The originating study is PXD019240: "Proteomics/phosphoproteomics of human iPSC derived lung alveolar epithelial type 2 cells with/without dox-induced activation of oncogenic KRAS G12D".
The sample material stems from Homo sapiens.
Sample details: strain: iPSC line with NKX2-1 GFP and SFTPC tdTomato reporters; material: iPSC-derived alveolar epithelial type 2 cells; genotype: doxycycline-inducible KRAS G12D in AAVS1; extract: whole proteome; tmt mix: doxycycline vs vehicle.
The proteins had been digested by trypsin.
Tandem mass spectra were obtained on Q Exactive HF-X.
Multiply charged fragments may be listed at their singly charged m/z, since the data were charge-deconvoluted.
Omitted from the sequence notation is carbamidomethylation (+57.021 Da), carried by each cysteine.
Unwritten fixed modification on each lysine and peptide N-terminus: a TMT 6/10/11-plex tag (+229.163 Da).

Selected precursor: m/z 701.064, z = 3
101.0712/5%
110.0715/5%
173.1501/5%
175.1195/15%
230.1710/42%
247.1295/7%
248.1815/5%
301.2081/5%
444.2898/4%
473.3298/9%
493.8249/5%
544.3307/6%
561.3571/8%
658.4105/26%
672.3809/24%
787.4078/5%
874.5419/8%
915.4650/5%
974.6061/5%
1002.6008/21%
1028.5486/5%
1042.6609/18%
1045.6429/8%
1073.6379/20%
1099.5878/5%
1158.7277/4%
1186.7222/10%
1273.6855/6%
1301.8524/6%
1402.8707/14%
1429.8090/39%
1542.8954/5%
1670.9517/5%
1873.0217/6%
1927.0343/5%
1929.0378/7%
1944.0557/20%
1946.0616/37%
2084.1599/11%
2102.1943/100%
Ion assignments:
immonium Q: 101.0712
y(1): 175.1195
whole tag: 230.1710
b(1): 301.2081
y(5): 672.3809
y(6): 787.4078
b(4): 874.5419
y(7): 915.4650
a(5): 974.6061
b(5): 1002.6008
y(8): 1028.5486
a(6): 1045.6429
b(6): 1073.6379
y(9): 1099.5878
a(7): 1158.7277
b(7): 1186.7222
b(9): 1429.8090
b(10): 1542.8954
b(11): 1670.9517
Assignment: ASKEQALQDLQQQR
Match confidence: 0.99
Close rivals: none close
Modified residues: only the fixed ones | Elemental formula: C83[13C]8H155N25[15N]2O29 | Calculated mass: 2100.1693 Da | Precursor neutral mass: 2100.170 Da | Order taken from the database: S2-E4